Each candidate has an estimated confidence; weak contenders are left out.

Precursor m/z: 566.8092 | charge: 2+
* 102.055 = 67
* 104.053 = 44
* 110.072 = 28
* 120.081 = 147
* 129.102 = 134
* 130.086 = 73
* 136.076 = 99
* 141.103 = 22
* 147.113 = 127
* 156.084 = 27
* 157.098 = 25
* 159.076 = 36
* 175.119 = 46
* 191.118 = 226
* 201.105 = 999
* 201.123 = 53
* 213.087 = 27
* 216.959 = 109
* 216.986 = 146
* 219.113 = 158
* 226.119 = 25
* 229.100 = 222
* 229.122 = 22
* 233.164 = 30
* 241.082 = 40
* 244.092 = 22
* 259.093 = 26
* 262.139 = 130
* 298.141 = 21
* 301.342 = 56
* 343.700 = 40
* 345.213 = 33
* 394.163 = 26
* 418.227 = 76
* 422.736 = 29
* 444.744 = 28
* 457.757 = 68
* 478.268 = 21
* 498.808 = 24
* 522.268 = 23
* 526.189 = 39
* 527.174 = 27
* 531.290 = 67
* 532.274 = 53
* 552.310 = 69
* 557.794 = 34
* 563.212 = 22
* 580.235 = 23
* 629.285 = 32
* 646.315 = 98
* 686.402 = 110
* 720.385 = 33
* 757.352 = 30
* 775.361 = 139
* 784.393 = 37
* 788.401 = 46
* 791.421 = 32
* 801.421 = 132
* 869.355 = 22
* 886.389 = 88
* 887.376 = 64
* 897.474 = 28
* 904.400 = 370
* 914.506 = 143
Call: AFLDARNPTK, 0.99
Chemical formula: C50H81N15O15; Mass error: +0.2 ppm; Matched intensity: 28%; Cleavages seen: 6 of 9; Protein: Rho guanine nucleotide exchange factor TIAM2 (Tiam2, Q6ZPF3); Residues: 1247-1256; Protein's organism: Mus musculus
Matched peaks: {"imm. F": 120.081, "y1-H2O": 129.102, "y1-NH3": 130.086, "y1": 147.113, "a2": 191.118, "b2": 219.113, "y6^2": 343.700, "y3": 345.213, "y8^2": 457.757, "y9^2": 531.290, "y7-NH3": 784.393, "b7": 788.401, "y7": 801.421, "y8-NH3": 897.474, "y8": 914.506}

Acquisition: Sample source (organism): Mus musculus. Experimental condition: strain: C57BL/10J; extract: SDS lysate, MED FASP LysC and trypsin digest. Proteins were proteolysed with trypsin. Acquisition details: instrument Q Exactive HF, fragmentation HCD.